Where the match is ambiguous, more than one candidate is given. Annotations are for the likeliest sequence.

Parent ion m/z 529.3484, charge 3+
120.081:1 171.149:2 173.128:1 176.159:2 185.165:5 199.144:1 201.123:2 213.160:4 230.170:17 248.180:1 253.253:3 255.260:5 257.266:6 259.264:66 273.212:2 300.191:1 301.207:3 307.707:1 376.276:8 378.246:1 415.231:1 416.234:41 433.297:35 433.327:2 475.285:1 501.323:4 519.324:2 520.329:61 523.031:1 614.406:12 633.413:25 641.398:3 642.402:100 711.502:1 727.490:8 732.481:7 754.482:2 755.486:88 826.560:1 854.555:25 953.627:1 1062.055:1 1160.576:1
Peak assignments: y1+ +K[+229.1629] (376.276); y2+ +G (433.297); y3+ +S (520.329); y4+ +L (633.413); y5+ +V (732.481); b1+ +[+229.1629]-A (301.207); b2+ +D (416.234); b4+ +LI (642.402); b5+ +L (755.486); b6+ +V (854.555); b7+ +V (953.627); a1+ (273.212); a3+ (501.323); a4+ (614.406); a5+ (727.490); a6+ (826.560); int VV-CO (171.149); int LS-CO (173.128); int LV-CO (185.165); int VV (199.144); int LS (201.123); int LV (213.160); int VLS (300.191); intact tag (230.170)
Proposed sequence: [+229.1629]-ADLILVVLSGK[+229.1629]
ID confidence: 99%
Competing matches: none found
Modified residues: a TMT 6/10/11-plex tag on the N-terminus and a TMT 6/10/11-plex tag on K11
Molecular formula: C68[13C]8H134N14[15N]2O19
Monoisotopic mass: 1585.0220 Da
Error: +0.8 ppm
Cleavage: one end was not made by the enzyme
Order not shown by the fragments: none

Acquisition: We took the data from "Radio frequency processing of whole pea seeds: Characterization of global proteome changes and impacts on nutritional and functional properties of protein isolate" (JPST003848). Biological source: Lathyrus oleraceus subsp. oleraceus. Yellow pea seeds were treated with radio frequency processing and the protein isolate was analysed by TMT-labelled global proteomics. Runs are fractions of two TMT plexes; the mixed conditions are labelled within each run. Cleaved with trypsin. These spectra were measured on Q Exactive.